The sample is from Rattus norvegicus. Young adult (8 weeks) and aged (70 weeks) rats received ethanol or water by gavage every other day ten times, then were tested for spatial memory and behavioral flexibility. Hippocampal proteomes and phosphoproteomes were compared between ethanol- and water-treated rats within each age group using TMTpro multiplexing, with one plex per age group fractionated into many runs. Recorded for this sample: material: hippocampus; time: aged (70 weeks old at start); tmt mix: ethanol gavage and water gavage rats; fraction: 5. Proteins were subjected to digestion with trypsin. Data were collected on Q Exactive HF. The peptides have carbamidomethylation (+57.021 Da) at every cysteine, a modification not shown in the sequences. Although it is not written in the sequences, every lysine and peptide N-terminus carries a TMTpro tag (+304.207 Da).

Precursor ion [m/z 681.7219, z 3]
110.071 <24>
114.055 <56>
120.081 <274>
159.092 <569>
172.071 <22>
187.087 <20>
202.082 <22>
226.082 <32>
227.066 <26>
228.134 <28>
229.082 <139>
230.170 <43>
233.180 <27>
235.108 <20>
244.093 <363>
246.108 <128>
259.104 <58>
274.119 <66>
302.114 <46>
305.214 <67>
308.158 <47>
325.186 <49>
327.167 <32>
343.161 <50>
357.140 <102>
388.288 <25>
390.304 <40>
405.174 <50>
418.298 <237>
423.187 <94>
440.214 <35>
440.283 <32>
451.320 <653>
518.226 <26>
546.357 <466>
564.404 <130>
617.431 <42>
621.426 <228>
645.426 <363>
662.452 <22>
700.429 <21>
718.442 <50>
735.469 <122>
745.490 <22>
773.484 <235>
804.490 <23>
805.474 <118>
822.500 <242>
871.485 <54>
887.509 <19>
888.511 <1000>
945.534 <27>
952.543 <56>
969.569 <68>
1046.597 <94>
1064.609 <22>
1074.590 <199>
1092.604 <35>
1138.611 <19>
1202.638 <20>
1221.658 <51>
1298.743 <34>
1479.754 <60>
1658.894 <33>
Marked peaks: 120.081 [imm(F)]; 159.092 [imm(W)]; 172.071 [int. NG]; 202.082 [int. SN]; 228.134 [int. QV]; 235.108 [int. FS]; 244.093 [int. QD]; 259.104 [int. SNG]; 274.119 [int. DW-CO]; 302.114 [int. DW]; 305.214 [cleaved tag]; 343.161 [int. VQD]; 390.304 [a(1)]; 418.298 [b(1)]; 451.320 [y(1)]; 546.357 [b(2)]; 564.404 [y(2)]; 617.431 [a(3)]; 621.426 [y(3)]; 645.426 [b(3)]; 718.442 [y(4)-NH3]; 735.469 [y(4)]; 745.490 [a(4)]; 773.484 [b(4)]; 804.490 [y(5)-H2O]; 805.474 [y(5)-NH3]; 822.500 [y(5)]; 871.485 [b(5)-NH3]; 888.511 [b(5)]; 952.543 [y(6)-NH3]; 969.569 [y(6)]; 1046.597 [a(6)]; 1074.590 [b(6)]; 1138.611 [y(7)-NH3]; 1221.658 [b(7)]; 1479.754 [b(10)]
Plausible peptides:
1) IQVQDWFSNGIK (99%)
PTMs: only the fixed ones
Molecular formula: C82[13C]14H149N19[15N]4O25
Theoretical neutral mass: 2042.1446 Da
Explained intensity: 83%
Observed mass: 2042.144 Da
Residues whose order the peaks leave open: none